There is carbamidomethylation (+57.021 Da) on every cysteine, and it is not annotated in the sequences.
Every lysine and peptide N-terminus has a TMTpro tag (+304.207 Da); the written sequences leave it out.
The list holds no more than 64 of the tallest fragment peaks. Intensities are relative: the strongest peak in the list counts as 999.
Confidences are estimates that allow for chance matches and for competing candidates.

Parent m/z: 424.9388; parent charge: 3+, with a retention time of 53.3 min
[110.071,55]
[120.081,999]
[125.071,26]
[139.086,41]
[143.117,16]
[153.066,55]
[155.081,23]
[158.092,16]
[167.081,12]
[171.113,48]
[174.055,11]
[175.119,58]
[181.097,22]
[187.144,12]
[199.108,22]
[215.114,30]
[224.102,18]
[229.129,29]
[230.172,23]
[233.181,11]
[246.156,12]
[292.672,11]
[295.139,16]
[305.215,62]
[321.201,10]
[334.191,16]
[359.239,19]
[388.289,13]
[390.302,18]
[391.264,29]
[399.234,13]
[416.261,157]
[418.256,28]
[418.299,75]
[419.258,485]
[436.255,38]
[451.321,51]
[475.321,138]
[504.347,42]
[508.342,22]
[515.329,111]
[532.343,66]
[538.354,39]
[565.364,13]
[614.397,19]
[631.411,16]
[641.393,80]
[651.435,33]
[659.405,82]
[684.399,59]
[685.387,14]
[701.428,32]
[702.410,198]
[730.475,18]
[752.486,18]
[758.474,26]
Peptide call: LGPSVVGLAR 99%
Formula: C51[13C]7H102N14[15N]2O15
Calculated mass: 1271.7886 Da
Precursor mass error: +4.7 ppm
Share of listed intensity explained: 42%
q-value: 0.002
Taxon: Homo sapiens
Precursor neutral mass: 1271.795 Da
Order taken from the database: none
Ions assigned:
[110.071,55] (?)
[120.081,999] (?)
[125.071,26] (?)
[139.086,41] (?)
[143.117,16] (?)
[153.066,55] (?)
[155.081,23] (?)
[158.092,16] (y1-NH3)
[167.081,12] (?)
[171.113,48] (?)
[174.055,11] (?)
[175.119,58] (y1)
[181.097,22] (?)
[187.144,12] (?)
[199.108,22] (?)
[215.114,30] (?)
[224.102,18] (?)
[229.129,29] (y2-NH3)
[230.172,23] (?)
[233.181,11] (?)
[246.156,12] (y2)
[292.672,11] (?)
[295.139,16] (?)
[305.215,62] (cleaved tag)
[321.201,10] (?)
[334.191,16] (?)
[359.239,19] (y3)
[388.289,13] (?)
[390.302,18] (a1)
[391.264,29] (?)
[399.234,13] (y4-NH3)
[416.261,157] (y4)
[418.256,28] (?)
[418.299,75] (b1)
[419.258,485] (prec-NH3+++)
[436.255,38] (?)
[451.321,51] (?)
[475.321,138] (b2)
[504.347,42] (?)
[508.342,22] (?)
[515.329,111] (y5)
[532.343,66] (?)
[538.354,39] (?)
[565.364,13] (?)
[614.397,19] (y6)
[631.411,16] (a4)
[641.393,80] (b4-H2O)
[651.435,33] (?)
[659.405,82] (b4)
[684.399,59] (y7-NH3)
[685.387,14] (?)
[701.428,32] (y7)
[702.410,198] (?)
[730.475,18] (a5)
[752.486,18] (?)
[758.474,26] (b5)

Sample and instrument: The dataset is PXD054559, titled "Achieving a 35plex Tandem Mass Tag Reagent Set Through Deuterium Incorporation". The analysed material came from Homo sapiens. Conditions of this sample: material: cells. The protease used was trypsin. Fragmentation type: HCD.